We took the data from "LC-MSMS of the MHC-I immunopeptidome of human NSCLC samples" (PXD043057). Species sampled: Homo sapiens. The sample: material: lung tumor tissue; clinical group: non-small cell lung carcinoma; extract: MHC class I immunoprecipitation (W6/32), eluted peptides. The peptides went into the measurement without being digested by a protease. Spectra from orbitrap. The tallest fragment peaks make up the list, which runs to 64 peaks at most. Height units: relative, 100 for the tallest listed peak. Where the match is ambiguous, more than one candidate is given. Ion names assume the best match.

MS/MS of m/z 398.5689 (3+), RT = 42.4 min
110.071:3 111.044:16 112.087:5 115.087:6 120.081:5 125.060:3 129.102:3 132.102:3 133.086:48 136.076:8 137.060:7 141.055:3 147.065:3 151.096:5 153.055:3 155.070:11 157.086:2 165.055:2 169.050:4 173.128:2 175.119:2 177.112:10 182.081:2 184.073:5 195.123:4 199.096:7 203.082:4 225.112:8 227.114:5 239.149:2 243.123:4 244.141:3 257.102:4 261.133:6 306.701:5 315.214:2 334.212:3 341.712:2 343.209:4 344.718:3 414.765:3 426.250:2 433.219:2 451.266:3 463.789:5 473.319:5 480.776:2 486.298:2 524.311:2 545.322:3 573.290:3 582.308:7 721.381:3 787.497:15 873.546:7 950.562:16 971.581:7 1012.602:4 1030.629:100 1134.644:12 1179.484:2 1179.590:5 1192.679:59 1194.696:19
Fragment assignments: 950.562 = y_7+, 136.076 = imm Y, 582.308 = y_4+, 306.701 = b_5++, 227.114 = b_2-NH3+, 112.087 = imm R-NH3, 343.209 = b_3+, 545.322 = y_8-NH3++, 451.266 = y_3+, 721.381 = y_5-NH3+, 244.141 = b_2+, 426.250 = y_6++, 315.214 = a_3+, 182.081 = y_1+
Hits:
* SRVLRMLRY	high, 90%
Modifications: none
Molecular formula: C52H92N18O12S
Calculated monoisotopic mass: 1192.6863 Da
Mass error: -1.2 ppm
Bond coverage: 5 of 8
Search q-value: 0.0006